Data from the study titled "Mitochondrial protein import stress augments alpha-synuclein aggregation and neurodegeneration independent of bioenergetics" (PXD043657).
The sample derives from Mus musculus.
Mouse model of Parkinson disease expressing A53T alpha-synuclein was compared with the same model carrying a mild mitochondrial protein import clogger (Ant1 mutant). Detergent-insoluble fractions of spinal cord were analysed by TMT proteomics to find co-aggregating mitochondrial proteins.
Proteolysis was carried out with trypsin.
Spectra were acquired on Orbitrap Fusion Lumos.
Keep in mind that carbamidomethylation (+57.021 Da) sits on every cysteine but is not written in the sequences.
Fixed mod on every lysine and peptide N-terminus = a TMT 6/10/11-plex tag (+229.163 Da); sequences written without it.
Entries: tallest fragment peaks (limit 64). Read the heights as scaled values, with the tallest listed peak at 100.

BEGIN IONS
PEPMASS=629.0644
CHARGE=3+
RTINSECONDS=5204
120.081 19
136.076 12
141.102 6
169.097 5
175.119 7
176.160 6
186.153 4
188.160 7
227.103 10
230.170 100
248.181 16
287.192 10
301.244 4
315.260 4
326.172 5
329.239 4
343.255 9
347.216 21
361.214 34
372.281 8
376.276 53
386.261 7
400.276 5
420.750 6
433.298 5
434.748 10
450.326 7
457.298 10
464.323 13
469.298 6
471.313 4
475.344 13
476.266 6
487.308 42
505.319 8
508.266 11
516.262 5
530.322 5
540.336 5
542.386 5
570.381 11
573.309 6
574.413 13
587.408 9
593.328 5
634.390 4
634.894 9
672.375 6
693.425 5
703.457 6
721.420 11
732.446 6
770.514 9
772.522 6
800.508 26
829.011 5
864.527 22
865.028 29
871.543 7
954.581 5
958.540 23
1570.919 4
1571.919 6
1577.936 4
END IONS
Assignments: 376.276: y1 | 505.319: y2 | 732.446: y4 | 958.540: y6 | 287.192: b1 | 400.276: b2 | 457.298: b3 | 570.381: b4 | 464.323: b5++ | 634.390: b8++ | 487.308: y2-H2O | 372.281: a2 | 542.386: a4 | 230.170: intact tag
Ranking: {"GLGLKPENLEK": "99%"}
Modifications: only the fixed ones
Calculated monoisotopic mass: 1884.1653 Da
Protein match: Lysophosphatidylcholine acyltransferase 1 (Lpcat1, Q3TFD2)
Protein positions: 340-350
Organism: Mus musculus
Residues the ladder does not order: P6-E7
Likely co-fragmented peptide: VGTPHFM[+15.9949]APEVVK/3 at m/z 629.36, with 386.261: b2 | 475.344: y2 | 574.413: y3 | 703.457: y4 | 721.420: b5 | 800.508: y5 | 871.543: y6